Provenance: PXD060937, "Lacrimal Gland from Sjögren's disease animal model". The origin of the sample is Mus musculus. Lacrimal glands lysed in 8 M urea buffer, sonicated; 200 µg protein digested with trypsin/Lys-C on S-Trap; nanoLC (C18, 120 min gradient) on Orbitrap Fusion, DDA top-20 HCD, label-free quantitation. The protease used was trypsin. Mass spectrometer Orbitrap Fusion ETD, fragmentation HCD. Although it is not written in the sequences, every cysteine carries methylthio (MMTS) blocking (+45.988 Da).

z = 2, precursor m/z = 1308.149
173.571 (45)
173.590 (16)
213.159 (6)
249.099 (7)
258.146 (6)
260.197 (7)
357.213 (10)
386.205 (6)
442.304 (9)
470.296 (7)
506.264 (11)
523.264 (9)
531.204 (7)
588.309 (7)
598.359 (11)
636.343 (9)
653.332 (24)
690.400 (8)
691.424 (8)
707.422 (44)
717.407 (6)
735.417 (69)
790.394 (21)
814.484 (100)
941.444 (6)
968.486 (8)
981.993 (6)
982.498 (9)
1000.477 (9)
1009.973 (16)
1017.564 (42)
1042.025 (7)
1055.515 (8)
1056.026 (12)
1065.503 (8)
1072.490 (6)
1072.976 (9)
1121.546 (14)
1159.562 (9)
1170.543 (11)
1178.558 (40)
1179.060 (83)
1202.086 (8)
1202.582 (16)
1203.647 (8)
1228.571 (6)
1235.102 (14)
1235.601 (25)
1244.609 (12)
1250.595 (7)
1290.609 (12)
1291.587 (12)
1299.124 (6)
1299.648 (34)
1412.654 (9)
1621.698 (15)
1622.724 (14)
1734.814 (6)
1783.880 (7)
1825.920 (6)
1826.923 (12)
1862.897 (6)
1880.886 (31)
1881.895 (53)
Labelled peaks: 213.159 (b(2)), 258.146 (int SGI), 260.197 (y(2)), 357.213 (b(4)), 386.205 (int SGIQ), 442.304 (a(5)), 470.296 (b(5)), 506.264 (y(4)), 531.204 (int HFMD), 598.359 (b(6)), 653.332 (y(5)), 707.422 (a(7)), 717.407 (b(7)-H2O), 735.417 (b(7)), 790.394 (y(6)), 981.993 (b(19)^2+), 982.498 (b(19)^2+ iso1), 1000.477 (y(18)-H2O^2+), 1055.515 (b(20)^2+), 1056.026 (b(20)^2+ iso1), 1121.546 (y(20)-NH3^2+), 1178.558 (b(22)^2+), 1179.060 (b(22)^2+ iso1), 1202.086 (y(22)^2+), 1202.582 (y(22)^2+ iso1), 1203.647 (b(13)), 1235.102 (b(23)^2+), 1235.601 (b(23)^2+ iso1), 1299.648 (prec-NH3^2+), 1412.654 (y(11)), 1825.920 (b(18)), 1826.923 (b(18) iso1), 1862.897 (y(17)-H2O), 1880.886 (y(17)), 1881.895 (y(17) iso1)
ID: LVSGIQHPGSAGVYETTQHFMDIK
Assignment confidence: 0.90
Share of listed intensity explained: 60%
Cleavages seen: 11 of 23
Protein match: Protein ERGIC-53 (Lman1, Q9D0F3)
Position in protein: 424-447
Order not shown by the fragments: L1-V2, S3-G4, P8-V13, Y14-Q18, M21-D22